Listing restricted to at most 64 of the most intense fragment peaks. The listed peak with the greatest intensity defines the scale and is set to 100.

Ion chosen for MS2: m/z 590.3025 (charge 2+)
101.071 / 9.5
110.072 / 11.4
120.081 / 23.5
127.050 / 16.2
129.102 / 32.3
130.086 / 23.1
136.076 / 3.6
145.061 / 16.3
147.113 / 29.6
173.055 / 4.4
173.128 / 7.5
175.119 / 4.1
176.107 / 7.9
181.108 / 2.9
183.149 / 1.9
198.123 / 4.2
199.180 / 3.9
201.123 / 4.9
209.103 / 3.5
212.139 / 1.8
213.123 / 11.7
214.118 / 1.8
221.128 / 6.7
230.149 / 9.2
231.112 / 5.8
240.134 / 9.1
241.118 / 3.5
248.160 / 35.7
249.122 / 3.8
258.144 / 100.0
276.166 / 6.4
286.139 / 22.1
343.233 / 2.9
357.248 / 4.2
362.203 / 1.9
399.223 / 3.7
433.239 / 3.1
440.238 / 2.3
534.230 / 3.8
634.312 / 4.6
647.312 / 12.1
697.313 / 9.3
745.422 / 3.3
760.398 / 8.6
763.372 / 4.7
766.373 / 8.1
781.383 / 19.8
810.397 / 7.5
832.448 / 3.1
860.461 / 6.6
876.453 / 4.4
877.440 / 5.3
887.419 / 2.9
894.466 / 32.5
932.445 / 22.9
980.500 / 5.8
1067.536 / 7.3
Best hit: (+57.02)-DLLFRDDTK [0.80]; D(+57.02)LLFRDDTK [0.05]
Same sequence; the site is what is uncertain.
Precursor neutral mass: 1178.590 Da
What each peak is (top candidate): 258.144: a2, 248.160: y2, 894.466: y7, 129.102: y1-H2O, 147.113: y1, 120.081: imm F, 130.086: y1-NH3, 932.445: b7, 286.139: b2, 781.383: y6, 145.061: a1, 230.149: y2-H2O, 877.440: y7-NH3, 763.372: y6-H2O, 634.312: y5, 173.055: b1, 876.453: y7-H2O, 534.230: internal FRDD, 399.223: b3

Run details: The sample is from Rattus norvegicus. Conditions of this sample: method: nanoLC-MS/MS, data-dependent acquisition, label-free. Digestion was done with trypsin.